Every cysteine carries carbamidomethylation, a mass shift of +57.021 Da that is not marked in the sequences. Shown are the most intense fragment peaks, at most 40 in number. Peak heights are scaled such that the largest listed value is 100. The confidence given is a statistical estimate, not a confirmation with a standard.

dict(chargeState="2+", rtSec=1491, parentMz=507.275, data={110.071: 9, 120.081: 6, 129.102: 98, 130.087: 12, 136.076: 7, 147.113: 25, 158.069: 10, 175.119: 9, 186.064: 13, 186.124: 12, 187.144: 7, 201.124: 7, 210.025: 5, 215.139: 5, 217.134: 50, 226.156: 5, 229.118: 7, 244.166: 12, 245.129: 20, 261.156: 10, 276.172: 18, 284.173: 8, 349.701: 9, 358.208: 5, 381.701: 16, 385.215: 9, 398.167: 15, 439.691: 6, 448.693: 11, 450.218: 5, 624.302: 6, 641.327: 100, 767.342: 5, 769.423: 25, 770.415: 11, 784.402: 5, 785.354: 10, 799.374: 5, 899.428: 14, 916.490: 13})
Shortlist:
1. PFKPADNPK (99%)
Formula: C47H72N12O13 | Calculated monoisotopic mass: 1012.5342 Da | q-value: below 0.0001 | Measured neutral mass: 1012.535 Da | Order taken from the database: P4-D6
Peak assignments:
* 120.08 = imm(F)
* 129.10 = y1-H2O
* 130.09 = y1-NH3
* 147.11 = y1
* 217.13 = a2
* 226.16 = y2-H2O
* 244.17 = y2
* 245.13 = b2
* 276.17 = int. FK
* 358.21 = y3
* 385.22 = y7++
* 398.17 = int. PADN
* 624.30 = y6-NH3
* 641.33 = y6
* 769.42 = y7
* 916.49 = y8

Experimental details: The sample under study is from Bombyx mori. Sample conditions: material: whole animal; time: pupa, day 3 post-pupation; stage: pupa. Cleavage enzyme: trypsin. The spectra come from Orbitrap Exploris 480, and fragmentation was by HCD.